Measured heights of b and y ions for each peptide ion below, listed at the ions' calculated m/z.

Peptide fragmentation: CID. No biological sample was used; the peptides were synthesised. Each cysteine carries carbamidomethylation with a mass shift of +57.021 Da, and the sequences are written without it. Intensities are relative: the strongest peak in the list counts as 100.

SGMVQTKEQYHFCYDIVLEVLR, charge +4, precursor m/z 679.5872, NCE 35
258.661 1 y4++
276.101 1 b3
288.203 5 y2
315.203 9 y5++
364.737 7 y6++
366.689 1 b7++
375.170 1 b4
387.271 14 y3
421.279 4 y7++
430.536 1 b11+++
431.210 2 b8++
479.559 3 b12+++
495.240 3 b9++
503.228 1 b5
516.314 45 y4
521.938 4 y12+++
560.324 4 y9++
576.292 1 y13+++
576.771 1 b10++
587.257 4 b14+++
604.276 4 b6
618.978 1 y14+++
625.599 19 b15+++
629.398 53 y5
640.339 1 y10++
645.301 4 b11++
663.294 16 b16+++
696.317 24 b17+++
704.691 2 y16+++
718.835 2 b12++
728.466 18 y6
732.371 1 b7
734.012 28 b18+++
738.373 2 y17+++
777.026 5 b19+++
781.060 2 y18+++
782.403 2 y12++
798.850 2 b13++
841.551 6 y7
847.743 2 b21+++
857.763 1 y20+++
861.413 4 b8
863.935 2 y13++
876.770 3 y21+++
880.382 5 b14++
937.895 57 b15++
956.578 2 y8
989.472 4 b9
992.485 1 y15++
994.438 100 b16++
1043.972 78 b17++
1100.514 2 b18++
1119.641 1 y9
1152.535 1 b10
1165.035 2 b19++
1214.569 1 b20++
1220.620 1 y19++
1271.111 1 b21++
1289.594 1 b11
1436.663 1 b12

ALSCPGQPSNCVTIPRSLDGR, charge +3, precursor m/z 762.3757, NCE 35
232.140 4 y2
272.160 2 b3
274.145 1 y5++
347.167 1 y3
352.196 1 y6++
400.722 3 y7++
432.191 4 b4
457.264 3 y8++
460.251 1 y4
529.244 1 b5
547.283 1 y5
557.322 2 y10++
586.265 1 b6
637.338 3 y11++
694.359 4 y12++
703.385 2 y6
714.324 19 b7
737.875 5 y13++
786.402 67 y14++
800.437 1 y7
811.377 3 b8
850.431 5 y15++
869.922 1 b16++
878.942 5 y16++
898.409 3 b9
913.438 1 b17++
913.521 1 y8
927.468 100 y17++
1007.483 6 y18++
1012.452 2 b10
1014.569 3 y9
1050.999 8 y19++
1056.004 1 b20++
1113.637 1 y10
1172.482 1 b11
1271.551 1 b12
1273.668 1 y11
1387.711 1 y12
1485.682 1 b14

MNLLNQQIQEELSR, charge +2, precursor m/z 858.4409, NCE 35
246.091 5 b2
262.151 8 y2
359.175 28 b3
375.235 15 y3
472.259 11 b4
504.278 25 y4
565.794 1 y9++
586.302 10 b5
622.815 7 y10++
633.320 40 y5
679.357 10 y11++
714.360 12 b6
735.899 42 y12++
761.379 77 y6
792.921 5 y13++
842.419 13 b7
874.463 53 y7
955.503 16 b8
1002.521 61 y8
1083.562 10 b9
1130.580 45 y9
1212.604 11 b10
1244.623 100 y10
1341.647 14 b11
1357.707 29 y11
1454.731 12 b12
1470.791 4 y12
1541.763 4 b13
1584.834 1 y13

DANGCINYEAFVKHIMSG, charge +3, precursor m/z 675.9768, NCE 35
294.112 1 y3
301.114 2 b3
358.136 6 b4
386.213 4 y7++
407.196 1 y4
459.747 3 y8++
495.265 4 y9++
518.166 5 b5
544.255 6 y5
559.787 4 y10++
631.250 11 b6
641.318 13 y11++
672.350 1 y6
698.340 23 y12++
741.838 2 b13++
745.293 2 b7
754.882 46 y13++
771.418 6 y7
810.367 2 b14++
834.897 39 y14++
863.408 100 y15++
866.909 3 b15++
908.357 1 b8
918.487 5 y8
920.429 82 y16++
932.429 5 b16++
955.948 2 y17++
975.945 1 b17++
989.524 1 y9
1037.399 5 b9
1108.436 2 b10
1118.566 1 y10
1255.505 1 b11
1281.630 1 y11
1354.573 1 b12
1395.673 1 y12
1508.757 1 y13

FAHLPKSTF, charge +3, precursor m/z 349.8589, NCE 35
166.086 48 y1
178.589 2 b3++
219.113 2 b2
235.132 22 b4++
267.134 4 y2
290.160 45 y5++
354.166 1 y3
356.172 52 b3
391.221 3 b7++
415.232 12 y7++
441.745 100 b8++
450.751 94 y8++
469.256 16 b4
482.261 4 y4
566.309 2 b5
579.314 52 y5
692.398 2 y6
694.404 2 b6
781.436 1 b7

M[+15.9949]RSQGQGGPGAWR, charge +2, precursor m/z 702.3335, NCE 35
304.144 16 b2
322.169 4 y6++
361.198 31 y2
381.172 2 b7++
391.176 8 b3
409.682 6 b8++
414.709 2 y8++
432.235 24 y3
443.220 3 y9++
489.257 12 y4
519.234 16 b4
522.238 6 b11++
550.765 3 y11++
576.256 31 b5
586.310 42 y5
615.278 12 b12++
628.816 54 y12++
643.331 43 y6
704.314 2 b6
761.336 15 b7
818.357 26 b8
828.411 13 y8
885.433 28 y9
915.410 3 b9
972.432 9 b10
1013.491 32 y10
1043.469 40 b11
1100.523 100 y11
1229.548 41 b12
1256.624 10 y12

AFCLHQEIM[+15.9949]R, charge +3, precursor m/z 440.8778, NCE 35
175.119 2 y1
219.113 35 b2
315.147 1 b5++
322.154 3 y2
346.673 5 y5++
379.143 22 b3
379.176 22 b6++
415.203 33 y6++
435.238 1 y3
471.745 100 y7++
492.228 3 b4
500.239 2 b8++
564.281 4 y4
573.757 1 b9++
625.294 64 y9++
629.286 4 b5
692.340 5 y5
757.345 1 b6
829.398 2 y6
886.388 1 b7
942.483 1 y7
999.472 1 b8

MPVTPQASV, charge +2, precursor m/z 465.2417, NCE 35
205.118 61 y2
229.101 17 b2
276.155 17 y3
328.169 15 b3
404.214 4 y4
429.217 47 b4
501.267 45 y5
526.269 3 b5
602.314 8 y6
654.328 37 b6
701.383 6 y7
725.365 83 b7
798.436 1 y8
812.397 100 b8

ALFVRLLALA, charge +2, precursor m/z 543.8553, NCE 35
185.128 16 b2
203.139 10 y2
274.176 27 y3
294.187 1 b5++
332.197 2 b3
387.260 2 y4
407.271 1 b7++
431.265 2 b4
442.789 21 b8++
451.795 9 y8++
499.331 100 b9++
500.344 36 y5
508.337 6 y9++
587.366 1 b5
656.445 2 y6
755.514 4 y7
813.535 96 b7
884.572 44 b8
902.582 8 y8
997.656 2 b9
1015.666 1 y9

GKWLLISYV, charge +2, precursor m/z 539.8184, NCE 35
186.124 1 b2
281.150 5 y2
356.231 1 b6++
368.182 40 y3
372.203 2 b3
481.266 61 y4
481.279 61 b8++
485.287 12 b4
511.308 100 y8++
594.350 10 y5
598.371 19 b5
707.434 3 y6
711.455 42 b6
798.487 5 b7
893.513 2 y7
961.551 8 b8

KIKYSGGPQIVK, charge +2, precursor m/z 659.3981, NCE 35
242.186 10 b2
246.181 9 y2
321.203 1 y6++
339.203 1 b6++
359.265 4 y3
370.281 12 b3
393.229 1 y8++
416.240 2 b8++
474.761 4 y9++
480.269 5 b9++
487.324 1 y4
533.345 9 b4
536.811 18 b10++
538.809 84 y10++
584.377 10 y5
586.345 37 b11++
595.351 65 y11++
620.377 7 b5
641.398 43 y6
677.398 4 b6
698.420 24 y7
734.420 4 b7
785.452 59 y8
831.472 7 b8
948.515 100 y9
959.531 14 b9
1072.615 23 b10
1076.610 39 y10
1171.683 19 b11
1189.694 15 y11

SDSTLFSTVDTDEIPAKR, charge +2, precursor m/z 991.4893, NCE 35
290.098 1 b3
303.214 2 y2
374.251 3 y3
391.146 1 b4
471.304 100 y4
504.230 9 b5
522.770 1 y9++
572.304 3 y10++
584.388 28 y5
622.828 2 y11++
651.298 12 b6
666.344 7 y12++
713.430 58 y6
738.330 6 b7
739.878 27 y13++
796.420 18 y14++
828.457 19 y7
839.378 6 b8
846.944 8 y15++
904.433 3 b17++
929.505 81 y8
938.447 15 b9
947.973 5 y17++
1044.532 93 y9
1053.474 13 b10
1143.600 41 y10
1154.521 4 b11
1244.648 38 y11
1269.548 11 b12
1331.680 84 y12
1398.591 10 b13
1478.749 45 y13
1511.675 12 b14
1591.833 2 y14
1608.728 1 b15
1807.860 3 b17